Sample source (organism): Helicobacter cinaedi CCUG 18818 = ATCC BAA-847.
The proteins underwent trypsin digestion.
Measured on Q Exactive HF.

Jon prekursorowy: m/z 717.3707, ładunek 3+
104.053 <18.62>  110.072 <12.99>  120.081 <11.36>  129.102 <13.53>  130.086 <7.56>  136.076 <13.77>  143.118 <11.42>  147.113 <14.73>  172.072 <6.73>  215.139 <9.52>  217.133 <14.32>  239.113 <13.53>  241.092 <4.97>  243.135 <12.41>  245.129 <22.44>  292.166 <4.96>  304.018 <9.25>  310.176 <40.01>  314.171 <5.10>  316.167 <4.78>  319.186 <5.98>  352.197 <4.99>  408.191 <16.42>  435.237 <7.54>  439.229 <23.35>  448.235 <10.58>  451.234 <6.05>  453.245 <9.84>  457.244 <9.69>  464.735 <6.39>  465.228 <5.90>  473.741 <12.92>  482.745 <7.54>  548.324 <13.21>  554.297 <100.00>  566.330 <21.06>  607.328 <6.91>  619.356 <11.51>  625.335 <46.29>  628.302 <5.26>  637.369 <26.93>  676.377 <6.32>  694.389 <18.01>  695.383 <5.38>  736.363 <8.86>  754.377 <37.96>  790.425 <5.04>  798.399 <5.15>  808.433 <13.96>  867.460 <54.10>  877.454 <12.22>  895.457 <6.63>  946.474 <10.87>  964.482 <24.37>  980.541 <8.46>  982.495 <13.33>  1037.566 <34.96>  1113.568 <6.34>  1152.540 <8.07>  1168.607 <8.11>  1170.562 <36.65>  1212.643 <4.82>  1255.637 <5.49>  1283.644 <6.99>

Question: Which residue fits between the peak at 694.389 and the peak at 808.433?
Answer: Between the peaks lies a gap of 114.044, matching asparagine (N), for which the residue mass is 114.043.

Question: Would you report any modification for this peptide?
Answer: The answer is no.

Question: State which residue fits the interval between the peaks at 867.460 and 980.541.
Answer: The gap is 113.081, which matches leucine or isoleucine (L/I), residue mass 113.084.

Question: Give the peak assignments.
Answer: 147.11 y1 +K | 310.18 y2 +Y | 457.24 y3 +F | 554.30 y4 +P | 625.34 y5 +A | 754.38 y6 +E | 867.46 y7 +L | 980.54 y8 +I | 1037.57 y9 +G | 1168.61 y10 +M | 1255.64 y11 +S | 239.11 b2 +HT | 352.20 b3 +L | 453.25 b4 +T | 566.33 b5 +L | 637.37 b6 +A | 319.19 b6 2+ | 694.39 b7 +G | 808.43 b8 +N | 895.46 b9 +S | 448.24 b9 2+ | 982.50 b10 +S | 1170.56 b12 +MG | 1283.64 b13 +I | 129.10 y1-H2O | 130.09 y1-NH3 | 292.17 y2-H2O | 736.36 y6-H2O | 435.24 b4-H2O | 548.32 b5-H2O | 619.36 b6-H2O | 676.38 b7-H2O | 790.43 b8-H2O | 877.45 b9-H2O | 439.23 b9-H2O 2+ | 964.48 b10-H2O | 482.75 b10-H2O 2+ | 1152.54 b12-H2O | 172.07 internal-GN | 215.14 internal-TL | 217.13 internal-PF-CO | 243.14 internal-LE | 245.13 internal-PF | 314.17 internal-LEA | 316.17 internal-APF | 408.19 internal-PFY | 104.05 immonium M | 110.07 immonium H | 120.08 immonium F | 136.08 immonium Y

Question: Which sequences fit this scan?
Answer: HTLTLAGNSSMGILEAPFYK - very high

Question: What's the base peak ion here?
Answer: The identity of the m/z 554.297 peak is y4: the last 4 residues (PFYK), charge 1+.

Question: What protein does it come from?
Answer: UDP-N-acetyl-D-glucosamine 2-epimerase, UDP-hydrolysing (neuC, A0AAI8MLZ1), residues 286 to 305.